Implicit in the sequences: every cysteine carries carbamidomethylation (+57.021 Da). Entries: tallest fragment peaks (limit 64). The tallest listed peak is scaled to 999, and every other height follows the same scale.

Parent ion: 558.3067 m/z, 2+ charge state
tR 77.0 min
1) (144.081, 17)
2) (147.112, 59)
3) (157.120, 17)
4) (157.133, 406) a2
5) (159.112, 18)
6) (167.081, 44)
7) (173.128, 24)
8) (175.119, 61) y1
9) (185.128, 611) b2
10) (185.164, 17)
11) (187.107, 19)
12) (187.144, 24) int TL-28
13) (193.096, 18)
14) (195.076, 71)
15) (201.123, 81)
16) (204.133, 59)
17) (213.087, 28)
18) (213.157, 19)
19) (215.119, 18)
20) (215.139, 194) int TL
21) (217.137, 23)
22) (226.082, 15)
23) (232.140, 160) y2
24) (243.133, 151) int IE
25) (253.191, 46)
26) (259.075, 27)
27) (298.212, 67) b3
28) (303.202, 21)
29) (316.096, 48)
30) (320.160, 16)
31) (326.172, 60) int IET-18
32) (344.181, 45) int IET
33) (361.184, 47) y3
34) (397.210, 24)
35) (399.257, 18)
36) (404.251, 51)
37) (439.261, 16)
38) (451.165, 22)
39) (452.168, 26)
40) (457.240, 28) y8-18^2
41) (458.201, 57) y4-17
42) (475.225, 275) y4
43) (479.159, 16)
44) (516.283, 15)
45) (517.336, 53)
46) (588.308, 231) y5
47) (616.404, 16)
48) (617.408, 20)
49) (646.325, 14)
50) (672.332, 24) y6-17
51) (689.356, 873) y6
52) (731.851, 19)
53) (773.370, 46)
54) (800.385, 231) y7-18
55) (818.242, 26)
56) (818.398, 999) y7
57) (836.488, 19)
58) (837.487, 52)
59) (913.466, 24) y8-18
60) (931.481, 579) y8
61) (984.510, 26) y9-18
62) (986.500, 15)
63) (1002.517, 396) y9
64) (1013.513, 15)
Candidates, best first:
1) IAIETLNEGR (99%)
Molecular formula: C47H82N14O17
Error: +0.5 ppm
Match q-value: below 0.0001
Neutral mass: 1114.599 Da
Residues whose order the peaks leave open: none

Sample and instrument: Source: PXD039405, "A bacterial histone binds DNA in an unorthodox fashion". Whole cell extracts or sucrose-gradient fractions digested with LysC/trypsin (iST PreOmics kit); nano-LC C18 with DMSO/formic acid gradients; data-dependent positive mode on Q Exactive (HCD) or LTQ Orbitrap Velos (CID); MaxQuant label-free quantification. Conditions of this sample: organism: Bdellovibrio bacteriovorus; material: cells; extract: whole cell extract; method: Q Exactive, HCD, 120 min gradient. enzyme=trypsin. MS2 fragmentation method: HCD.